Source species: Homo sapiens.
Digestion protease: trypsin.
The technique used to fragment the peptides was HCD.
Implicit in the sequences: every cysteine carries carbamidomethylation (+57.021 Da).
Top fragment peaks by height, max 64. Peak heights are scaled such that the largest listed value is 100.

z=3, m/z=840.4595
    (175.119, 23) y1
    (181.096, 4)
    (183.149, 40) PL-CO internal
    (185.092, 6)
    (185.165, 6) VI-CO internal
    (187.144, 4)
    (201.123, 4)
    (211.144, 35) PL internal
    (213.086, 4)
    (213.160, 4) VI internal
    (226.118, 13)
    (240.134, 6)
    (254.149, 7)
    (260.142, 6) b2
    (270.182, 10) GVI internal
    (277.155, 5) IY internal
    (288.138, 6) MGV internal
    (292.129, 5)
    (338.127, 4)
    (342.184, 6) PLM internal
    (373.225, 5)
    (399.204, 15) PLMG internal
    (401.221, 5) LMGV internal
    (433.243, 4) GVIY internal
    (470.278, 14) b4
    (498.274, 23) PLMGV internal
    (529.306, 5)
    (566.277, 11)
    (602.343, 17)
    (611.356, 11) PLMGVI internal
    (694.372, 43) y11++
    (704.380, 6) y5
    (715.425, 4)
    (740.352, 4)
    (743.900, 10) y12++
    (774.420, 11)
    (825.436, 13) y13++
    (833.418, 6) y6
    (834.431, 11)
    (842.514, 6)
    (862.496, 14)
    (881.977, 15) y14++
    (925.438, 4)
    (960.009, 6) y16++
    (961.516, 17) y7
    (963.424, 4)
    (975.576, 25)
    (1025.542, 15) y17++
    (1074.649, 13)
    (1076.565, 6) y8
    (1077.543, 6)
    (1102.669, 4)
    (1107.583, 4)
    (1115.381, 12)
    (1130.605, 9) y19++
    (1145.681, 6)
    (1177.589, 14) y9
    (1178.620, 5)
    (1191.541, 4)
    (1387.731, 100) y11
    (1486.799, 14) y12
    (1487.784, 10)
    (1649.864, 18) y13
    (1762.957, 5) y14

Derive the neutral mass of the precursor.
2518.357 Da [(m/z − 1.00728) × 3].

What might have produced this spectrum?
MKPLMGVIYVPLTDKEKQWSR (prob. 90%)

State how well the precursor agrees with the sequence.
Since the calculated m/z is 840.4553, the error works out to +5.0 ppm.

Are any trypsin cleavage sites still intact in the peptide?
2, after K15 and K17.

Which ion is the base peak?
The signal at m/z 1387.731 corresponds to y11, namely the last 11 residues (PLTDKEKQWSR), charge 1+.